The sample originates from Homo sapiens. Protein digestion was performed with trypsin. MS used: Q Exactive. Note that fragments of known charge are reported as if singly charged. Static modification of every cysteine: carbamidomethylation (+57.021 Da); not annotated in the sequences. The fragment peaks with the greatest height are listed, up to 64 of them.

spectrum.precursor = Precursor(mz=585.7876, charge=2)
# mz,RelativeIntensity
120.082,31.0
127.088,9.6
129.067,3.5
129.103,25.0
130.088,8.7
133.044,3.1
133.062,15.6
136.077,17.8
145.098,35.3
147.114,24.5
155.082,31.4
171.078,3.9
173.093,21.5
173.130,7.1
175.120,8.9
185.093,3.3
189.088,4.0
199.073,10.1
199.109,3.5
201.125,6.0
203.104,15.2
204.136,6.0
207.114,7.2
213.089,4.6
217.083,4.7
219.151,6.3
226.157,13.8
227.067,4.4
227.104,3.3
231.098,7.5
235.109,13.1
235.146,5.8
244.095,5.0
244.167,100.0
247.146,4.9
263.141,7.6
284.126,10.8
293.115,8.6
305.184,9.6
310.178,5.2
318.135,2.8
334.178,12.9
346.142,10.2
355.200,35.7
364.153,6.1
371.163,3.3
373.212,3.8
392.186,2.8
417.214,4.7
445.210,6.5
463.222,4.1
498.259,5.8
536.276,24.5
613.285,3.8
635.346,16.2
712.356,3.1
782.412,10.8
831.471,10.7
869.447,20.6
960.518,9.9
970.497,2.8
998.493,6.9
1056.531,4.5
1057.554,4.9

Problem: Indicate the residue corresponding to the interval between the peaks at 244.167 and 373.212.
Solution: Here the gap is 129.045, a match for glutamate (E) with its residue mass of 129.043.

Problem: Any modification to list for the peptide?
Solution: No modifications to list.

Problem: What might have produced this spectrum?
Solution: ATESFVYEPK
Est. probability: 99%

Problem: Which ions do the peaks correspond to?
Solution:
imm. F	120.08
y1-H2O	129.10
y1-NH3	130.09
imm. Y	136.08
a2	145.10
y1	147.11
b2-H2O	155.08
b2	173.09
int ES-CO	189.09
int ES-H2O	199.07
int EP-CO	199.11
int TE-CO	203.10
int SF-CO	207.11
int TE-H2O	213.09
int ES	217.08
int FV-CO	219.15
y2-H2O	226.16
int EP	227.10
int TE	231.10
int SF	235.11
int VY-CO	235.15
y2	244.17
int FV	247.15
int VY	263.14
b3-H2O	284.13
int YE	293.12
int SFV	334.18
int ESF-H2O	346.14
y3-H2O	355.20
int ESF	364.15
b4-H2O	371.16
y3	373.21
int VYE	392.19
int ESFV	463.22
y4	536.28
y5	635.35
y6	782.41
y7	869.45
y8	998.49

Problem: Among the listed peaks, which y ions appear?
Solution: y1, y2, y3, y4, y5, y6, y7 and y8.

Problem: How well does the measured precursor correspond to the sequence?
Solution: +0.2 ppm, based on a calculated m/z of 585.7875.